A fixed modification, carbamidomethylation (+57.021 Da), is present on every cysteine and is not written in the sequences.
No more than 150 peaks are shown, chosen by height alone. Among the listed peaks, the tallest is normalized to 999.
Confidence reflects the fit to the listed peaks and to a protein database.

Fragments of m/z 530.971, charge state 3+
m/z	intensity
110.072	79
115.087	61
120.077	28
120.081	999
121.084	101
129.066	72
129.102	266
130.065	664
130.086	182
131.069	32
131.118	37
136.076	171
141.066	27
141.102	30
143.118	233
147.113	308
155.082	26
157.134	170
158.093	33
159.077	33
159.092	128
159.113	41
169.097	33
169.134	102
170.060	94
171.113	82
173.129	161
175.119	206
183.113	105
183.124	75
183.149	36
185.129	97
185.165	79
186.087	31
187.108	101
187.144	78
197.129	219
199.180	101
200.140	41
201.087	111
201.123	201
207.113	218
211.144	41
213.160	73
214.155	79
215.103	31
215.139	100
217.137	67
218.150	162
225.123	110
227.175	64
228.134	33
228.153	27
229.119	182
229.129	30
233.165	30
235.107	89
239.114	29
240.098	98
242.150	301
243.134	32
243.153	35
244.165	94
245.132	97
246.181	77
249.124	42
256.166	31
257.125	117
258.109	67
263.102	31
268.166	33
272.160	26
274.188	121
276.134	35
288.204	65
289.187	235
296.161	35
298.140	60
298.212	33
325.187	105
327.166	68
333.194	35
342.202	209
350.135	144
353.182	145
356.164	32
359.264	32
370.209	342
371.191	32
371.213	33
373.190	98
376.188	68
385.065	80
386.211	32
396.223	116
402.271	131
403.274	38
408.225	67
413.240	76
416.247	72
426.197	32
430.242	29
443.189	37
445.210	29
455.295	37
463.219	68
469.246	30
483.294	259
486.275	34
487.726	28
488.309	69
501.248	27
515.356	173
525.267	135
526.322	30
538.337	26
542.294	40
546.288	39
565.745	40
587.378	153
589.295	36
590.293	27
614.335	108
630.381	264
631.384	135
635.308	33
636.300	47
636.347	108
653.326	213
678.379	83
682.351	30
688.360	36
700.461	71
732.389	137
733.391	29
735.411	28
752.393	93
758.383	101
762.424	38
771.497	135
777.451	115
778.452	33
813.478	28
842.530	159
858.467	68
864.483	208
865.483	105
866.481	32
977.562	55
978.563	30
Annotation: 147.113 [y1 +K]; 218.150 [y2 +A]; 289.187 [y3 +A]; 402.271 [y4 +L]; 515.356 [y5 +L]; 630.381 [y6 +D]; 777.451 [y7 +F]; 864.483 [y8 +S]; 977.562 [y9 +L]; 242.150 [b2 +IQ]; 370.209 [b3 +Q]; 483.294 [b4 +L]; 614.335 [b5 +M]; 129.102 [y1-18]; 130.086 [y1-17]; 200.140 [y2-18]; 201.123 [y2-17]; 272.160 [y3-17]; 546.288 [y10-17(2+)]; 225.123 [b2-17]; 353.182 [b3-17]; 214.155 [a2]; 455.295 [a4]; 256.166 [internal LAA]; 298.212 [internal LLA]; 342.202 [internal DLL]; 350.135 [internal SFD]; 373.190 [internal QLM]; 376.188 [internal FDL]; 413.240 [internal DLLA]; 463.219 [internal LSFD]; 486.275 [internal QLML]; 501.248 [internal QQLM]; 120.081 [imm(F)]; 121.084 [imm(F) 13C]; 243.153 [b2 13C]; 371.213 [b3 13C]; 403.274 [y4 13C]; 631.384 [y6 13C]; 778.452 [y7 13C]; 865.483 [y8 13C]; 866.481 [y8 13C2]; 978.563 [y9 13C]
Interpretation: IQQLMLSFDLLAAK
Chance of being right: 0.99
Calculated monoisotopic mass: 1589.8851 Da
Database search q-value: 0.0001
Protein match: Lipoprotein (VSAL_I2040, B6EHR3)

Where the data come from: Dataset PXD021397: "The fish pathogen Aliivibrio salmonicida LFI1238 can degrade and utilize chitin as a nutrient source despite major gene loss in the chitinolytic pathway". Species of origin: Aliivibrio salmonicida LFI1238. Conditions of this sample: strain: LFI1238; medium: minimal medium with 1% beta-chitin as sole carbon source; time: mid-exponential phase. Cleaved with trypsin. Acquired on Q Exactive with HCD.